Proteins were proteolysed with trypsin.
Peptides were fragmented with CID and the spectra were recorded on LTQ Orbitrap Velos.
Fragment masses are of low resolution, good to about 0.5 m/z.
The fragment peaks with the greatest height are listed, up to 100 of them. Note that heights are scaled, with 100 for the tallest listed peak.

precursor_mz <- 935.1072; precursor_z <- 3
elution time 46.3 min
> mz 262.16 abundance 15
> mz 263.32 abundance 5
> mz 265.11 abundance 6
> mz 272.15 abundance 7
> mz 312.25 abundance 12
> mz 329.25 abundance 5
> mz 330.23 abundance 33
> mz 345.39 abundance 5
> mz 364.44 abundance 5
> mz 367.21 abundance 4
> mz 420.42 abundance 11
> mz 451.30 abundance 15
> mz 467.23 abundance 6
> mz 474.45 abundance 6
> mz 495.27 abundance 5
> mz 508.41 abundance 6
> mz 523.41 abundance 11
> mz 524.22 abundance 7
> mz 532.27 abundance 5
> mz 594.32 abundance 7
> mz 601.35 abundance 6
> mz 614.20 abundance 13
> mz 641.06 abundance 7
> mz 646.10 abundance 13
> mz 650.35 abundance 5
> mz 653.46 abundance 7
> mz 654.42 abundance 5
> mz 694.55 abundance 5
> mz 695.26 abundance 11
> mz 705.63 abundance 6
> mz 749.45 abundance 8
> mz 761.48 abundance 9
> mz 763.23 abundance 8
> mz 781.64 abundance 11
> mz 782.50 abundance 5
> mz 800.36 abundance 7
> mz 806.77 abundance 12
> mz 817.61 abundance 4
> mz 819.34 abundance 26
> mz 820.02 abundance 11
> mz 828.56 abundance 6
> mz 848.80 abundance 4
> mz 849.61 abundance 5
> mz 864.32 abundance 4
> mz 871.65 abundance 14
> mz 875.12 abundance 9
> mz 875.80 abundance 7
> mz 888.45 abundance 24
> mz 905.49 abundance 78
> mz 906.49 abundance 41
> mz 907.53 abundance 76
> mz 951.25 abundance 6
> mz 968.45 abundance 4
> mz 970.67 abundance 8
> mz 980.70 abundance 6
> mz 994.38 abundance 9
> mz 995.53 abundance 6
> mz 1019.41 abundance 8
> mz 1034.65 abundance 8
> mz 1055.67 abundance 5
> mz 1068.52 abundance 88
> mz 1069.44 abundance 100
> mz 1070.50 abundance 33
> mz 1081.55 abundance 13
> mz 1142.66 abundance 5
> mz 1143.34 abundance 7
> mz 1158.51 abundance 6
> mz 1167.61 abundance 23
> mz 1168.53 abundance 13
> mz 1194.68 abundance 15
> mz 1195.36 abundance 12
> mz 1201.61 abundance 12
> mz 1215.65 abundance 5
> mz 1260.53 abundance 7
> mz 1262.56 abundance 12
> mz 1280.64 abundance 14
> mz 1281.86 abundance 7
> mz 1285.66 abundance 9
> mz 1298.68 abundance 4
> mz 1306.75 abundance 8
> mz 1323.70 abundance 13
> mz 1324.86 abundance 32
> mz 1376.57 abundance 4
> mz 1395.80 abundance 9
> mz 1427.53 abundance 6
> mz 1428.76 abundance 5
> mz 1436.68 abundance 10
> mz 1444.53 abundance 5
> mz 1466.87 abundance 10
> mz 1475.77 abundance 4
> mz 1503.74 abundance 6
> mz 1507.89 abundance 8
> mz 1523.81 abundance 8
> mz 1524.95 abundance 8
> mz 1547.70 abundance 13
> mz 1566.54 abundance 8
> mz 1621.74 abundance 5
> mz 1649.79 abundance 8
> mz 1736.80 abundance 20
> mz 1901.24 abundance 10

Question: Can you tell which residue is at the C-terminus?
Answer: Arginine, R.

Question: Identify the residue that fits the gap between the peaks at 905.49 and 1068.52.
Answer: Gap: 163.03 | Match: tyrosine (Y) | Residue mass: 163.06

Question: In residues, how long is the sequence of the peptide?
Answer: Length: 22 residues.

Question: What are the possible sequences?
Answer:
1. (+304.21)-M(+15.99)AEEGENLEAEIVYPITC(+57.02)GDSR (prob. 99%)

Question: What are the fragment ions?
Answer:
262.16	y_2
495.27	a_2
523.41	b_2
594.32	y_5
641.06	y_11²⁺
695.26	y_6
705.63	y_12²⁺
819.34	b_12²⁺
888.45	y_8-NH3
905.49	y_8
906.49	y_8 13C
1068.52	y_9
1081.55	b_7
1167.61	y_10
1168.53	y_10 13C
1194.68	b_8
1280.64	y_11
1323.70	b_9
1523.81	b_11
1524.95	b_11 13C

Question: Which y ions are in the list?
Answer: y2, y5, y6, y8, y9, y10, y11 and y12.

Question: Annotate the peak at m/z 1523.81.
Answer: The ion b_11 gives the peak at m/z 1523.81; it corresponds to the first 11 residues (MAEEGENLEAE), charge 1+.

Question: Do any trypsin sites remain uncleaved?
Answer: No site was missed.

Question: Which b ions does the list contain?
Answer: b2, b7, b8, b9, b11 and b12.